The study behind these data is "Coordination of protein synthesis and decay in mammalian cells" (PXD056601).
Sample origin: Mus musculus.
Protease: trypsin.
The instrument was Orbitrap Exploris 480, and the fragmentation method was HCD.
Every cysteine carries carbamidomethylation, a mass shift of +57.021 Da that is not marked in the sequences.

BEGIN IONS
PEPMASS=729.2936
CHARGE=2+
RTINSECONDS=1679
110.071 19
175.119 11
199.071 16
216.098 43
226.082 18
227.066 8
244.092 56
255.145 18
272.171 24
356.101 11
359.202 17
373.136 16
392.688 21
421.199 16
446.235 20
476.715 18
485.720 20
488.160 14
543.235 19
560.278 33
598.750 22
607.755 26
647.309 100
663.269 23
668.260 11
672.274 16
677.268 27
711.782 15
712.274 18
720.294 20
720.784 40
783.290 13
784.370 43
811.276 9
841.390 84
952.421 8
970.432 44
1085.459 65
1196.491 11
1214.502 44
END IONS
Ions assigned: 175.119 y1 +R; 272.171 y2 +P; 359.202 y3 +S; 446.235 y4 +S; 560.278 y5 +N; 647.309 y6 +S; 784.370 y7 +H; 392.688 y7++; 841.390 y8 +G; 421.199 y8++; 970.432 y9 +E; 485.720 y9++; 1085.459 y10 +D; 543.235 y10++; 1214.502 y11 +E; 607.755 y11++; 672.274 y12++ +E; 244.092 b2 +NE; 373.136 b3 +E; 488.160 b4 +D; 255.145 y2-NH3; 952.421 y9-H2O; 476.715 y9-H2O++; 1196.491 y11-H2O; 598.750 y11-H2O++; 663.269 y12-H2O++; 226.082 b2-H2O; 227.066 b2-NH3; 216.098 a2; 720.294 p-H2O++; 720.784 p-NH3++; 110.071 Imm-H
Peptide: NEEDEGHSNSSPR, almost certain
Mods: none | Formula: C55H84N20O27 | Theoretical neutral mass: 1456.5815 Da | Precursor mass error: -6.1 ppm | Bond coverage: 12 of 12 | Protein: Heterogeneous nuclear ribonucleoprotein D0 (Hnrnpd, Q60668) | Organism: Mus musculus | Neutral mass: 1456.573 Da | Residues whose order the peaks leave open: none